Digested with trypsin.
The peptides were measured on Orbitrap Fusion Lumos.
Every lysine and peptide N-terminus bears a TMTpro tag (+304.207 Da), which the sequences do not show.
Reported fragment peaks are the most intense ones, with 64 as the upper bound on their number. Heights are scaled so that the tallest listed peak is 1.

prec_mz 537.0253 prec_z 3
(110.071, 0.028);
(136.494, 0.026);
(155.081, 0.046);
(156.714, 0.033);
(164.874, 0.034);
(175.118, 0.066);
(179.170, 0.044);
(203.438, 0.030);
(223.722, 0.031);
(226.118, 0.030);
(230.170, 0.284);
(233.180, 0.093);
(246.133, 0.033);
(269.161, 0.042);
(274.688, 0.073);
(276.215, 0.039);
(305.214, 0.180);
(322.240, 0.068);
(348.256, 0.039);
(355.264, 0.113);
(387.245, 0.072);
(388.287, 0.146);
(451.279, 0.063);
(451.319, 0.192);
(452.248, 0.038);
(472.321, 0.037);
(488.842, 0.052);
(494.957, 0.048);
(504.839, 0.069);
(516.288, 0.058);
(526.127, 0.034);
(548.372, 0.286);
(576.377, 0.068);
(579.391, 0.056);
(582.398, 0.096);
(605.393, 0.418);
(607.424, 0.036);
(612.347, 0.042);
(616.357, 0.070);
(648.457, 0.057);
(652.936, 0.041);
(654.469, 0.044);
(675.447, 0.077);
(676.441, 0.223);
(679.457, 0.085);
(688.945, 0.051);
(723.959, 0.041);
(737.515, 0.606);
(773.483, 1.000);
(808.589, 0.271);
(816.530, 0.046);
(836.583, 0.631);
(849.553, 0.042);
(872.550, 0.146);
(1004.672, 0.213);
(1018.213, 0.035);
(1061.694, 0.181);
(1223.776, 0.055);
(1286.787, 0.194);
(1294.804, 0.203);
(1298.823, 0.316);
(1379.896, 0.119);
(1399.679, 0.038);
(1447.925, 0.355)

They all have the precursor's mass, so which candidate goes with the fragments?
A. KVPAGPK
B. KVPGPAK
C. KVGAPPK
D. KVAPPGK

A, namely KVPAGPK.

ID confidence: 99%
Assignments:
155.081 int(GP)
226.118 int(PAG)
274.688 y2++
305.214 intact tag
387.245 y5++
451.319 y1+
548.372 y2+
605.393 y3+
737.515 b1+
773.483 y5+
808.589 a2+
836.583 b2+
872.550 y6+
1004.672 b4+
1061.694 b5+